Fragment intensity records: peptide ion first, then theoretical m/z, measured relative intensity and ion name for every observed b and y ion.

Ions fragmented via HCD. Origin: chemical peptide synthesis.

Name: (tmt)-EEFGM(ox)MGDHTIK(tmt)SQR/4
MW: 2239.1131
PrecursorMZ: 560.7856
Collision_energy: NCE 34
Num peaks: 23
175.119 22 y1
359.213 6 b1
366.891 19 y7+++
374.237 6 y4++
390.210 6 y3
405.233 6 y8+++
424.240 17 y9+++
430.779 19 y5++
467.921 25 y10+++
481.303 53 y6++
488.255 42 b2
516.932 6 y11+++
535.939 3 y12+++
549.833 75 y7++
607.346 31 y8++
617.644 3 b12+++
635.324 14 b3
635.857 100 y9++
689.341 8 b14+++
692.345 72 b4
701.377 58 y10++
803.406 6 y12++
839.381 19 b5

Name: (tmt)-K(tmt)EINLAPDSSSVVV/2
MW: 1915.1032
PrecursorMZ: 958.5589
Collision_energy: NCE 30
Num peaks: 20
217.155 9 y2
587.428 4 b1
612.889 3 b7++
670.403 59 b8++
713.919 22 b9++
716.471 5 b2
757.435 34 b10++
789.399 14 y8
800.951 100 b11++
829.555 7 b3
850.485 85 b12++
860.436 2 y9
900.019 59 b13++
943.598 9 b4
1056.682 18 b5
1127.719 56 b6
1339.799 3 b8
1426.831 2 b9
1513.863 2 b10
1600.895 2 b11

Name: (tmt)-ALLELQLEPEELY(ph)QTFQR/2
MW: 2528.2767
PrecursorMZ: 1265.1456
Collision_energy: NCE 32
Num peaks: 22
175.119 18 y1
301.207 28 b1
303.178 8 y2
414.291 48 b2
450.246 7 y3
527.375 46 b3
551.294 9 y4
656.418 81 b4
679.352 6 y5
769.502 49 b5
897.561 62 b6
922.382 6 y6
1010.645 51 b7
1035.466 13 y7
1139.687 100 b8
1164.509 4 y8
1365.783 5 b10
1390.604 92 y10
1494.825 5 b11
1519.646 17 y11
1632.731 24 y12
1873.873 9 y14

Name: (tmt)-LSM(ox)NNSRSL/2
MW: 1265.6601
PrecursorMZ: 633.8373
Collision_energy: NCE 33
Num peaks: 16
132.102 8 y1
219.134 49 y2
343.254 100 b1
375.235 13 y3
430.286 31 b2
462.267 10 y4
524.774 72 b7++
568.290 26 b8++
576.310 15 y5
690.353 23 y6
691.365 23 b4
805.408 13 b5
837.388 8 y7
892.440 10 b6
924.420 38 y8
1048.541 33 b7

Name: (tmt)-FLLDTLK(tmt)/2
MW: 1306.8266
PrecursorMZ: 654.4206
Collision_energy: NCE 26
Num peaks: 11
376.276 27 y1
377.239 27 b1
489.360 6 y2
490.323 41 b2
590.407 100 y3
603.407 27 b3
705.434 38 y4
718.434 93 b4
818.518 51 y5
819.481 9 b5
931.603 17 y6

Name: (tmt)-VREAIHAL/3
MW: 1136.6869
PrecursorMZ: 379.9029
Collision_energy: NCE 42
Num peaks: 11
132.102 36 y1
203.139 10 y2
243.174 23 b2++
307.695 86 b3++
340.198 3 y3
343.213 100 b4++
399.755 19 b5++
485.340 6 b2
614.382 19 b3
685.419 31 b4
798.503 8 b5

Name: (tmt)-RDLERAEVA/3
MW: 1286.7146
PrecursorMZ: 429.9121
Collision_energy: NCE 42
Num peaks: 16
189.123 18 y2
193.639 53 b1++
251.153 100 b2++
307.695 16 b3++
372.216 66 b4++
386.271 8 b1
450.267 11 b5++
485.785 8 b6++
501.298 8 b2
545.304 16 y5
550.307 13 b7++
614.382 5 b3
674.347 8 y6
743.425 21 b4
787.431 18 y7
902.458 11 y8

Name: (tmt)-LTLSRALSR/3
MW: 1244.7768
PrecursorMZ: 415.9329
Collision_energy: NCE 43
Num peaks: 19
175.119 93 y1
262.151 35 y2
301.690 4 y5++
343.254 83 b1
345.206 6 y6++
375.235 34 y3
400.763 38 b5++
401.748 7 y7++
436.282 9 b6++
444.302 100 b2
446.272 64 y4
452.272 20 y8++
492.824 4 b7++
536.340 7 b8++
557.386 22 b3
644.418 9 b4
689.405 1 y6
800.519 2 b5
871.556 1 b6

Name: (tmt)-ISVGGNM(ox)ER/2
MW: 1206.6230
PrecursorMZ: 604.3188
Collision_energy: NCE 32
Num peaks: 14
175.119 99 y1
304.162 16 y2
343.254 100 b1
430.286 41 b2
451.197 2 y3
586.376 18 b4
622.261 6 y5
643.398 24 b5
679.283 23 y6
757.441 47 b6
778.351 12 y7
865.383 75 y8
904.476 11 b7
1033.519 26 b8

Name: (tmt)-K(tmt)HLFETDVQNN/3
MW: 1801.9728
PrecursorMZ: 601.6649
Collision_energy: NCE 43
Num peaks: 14
133.061 21 y1
247.104 9 y2
294.218 7 b1++
362.747 59 b2++
419.289 60 b3++
492.823 29 b4++
557.345 35 b5++
587.428 11 b1
607.869 10 b6++
665.382 100 b7++
714.916 2 b8++
724.487 5 b2
837.571 2 b3
1329.757 1 b7

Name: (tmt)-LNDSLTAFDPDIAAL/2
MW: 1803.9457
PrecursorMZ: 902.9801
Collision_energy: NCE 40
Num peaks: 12
132.102 6 y1
203.139 9 y2
343.254 30 b1
457.297 18 b2
572.324 100 b3
659.356 87 b4
772.440 67 b5
873.488 67 b6
944.525 57 b7
1091.593 17 b8
1206.620 64 b9
1418.700 12 b11

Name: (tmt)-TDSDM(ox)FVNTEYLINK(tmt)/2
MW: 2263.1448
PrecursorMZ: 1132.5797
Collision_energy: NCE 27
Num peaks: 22
331.218 17 b1
376.276 47 y1
446.245 80 b2
490.319 86 y2
533.277 12 b3
603.403 42 y3
648.304 100 b4
716.487 27 y4
795.339 13 b5
879.550 32 y5
942.408 19 b6
1008.593 12 y6
1041.476 29 b7
1109.640 17 y7
1155.519 14 b8
1223.683 31 y8
1256.567 6 b9
1322.752 10 y9
1385.609 9 b10
1469.820 3 y10
1616.856 8 y11
1661.757 6 b12

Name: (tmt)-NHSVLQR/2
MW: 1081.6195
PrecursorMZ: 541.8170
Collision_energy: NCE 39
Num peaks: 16
175.119 100 y1
303.178 10 y2
334.190 35 b4++
344.213 42 b1
370.214 6 y6++
390.732 25 b5++
416.262 7 y3
454.761 16 b6++
481.272 21 b2
515.330 11 y4
568.304 39 b3
602.362 28 y5
667.372 49 b4
739.421 35 y6
780.457 39 b5
908.515 26 b6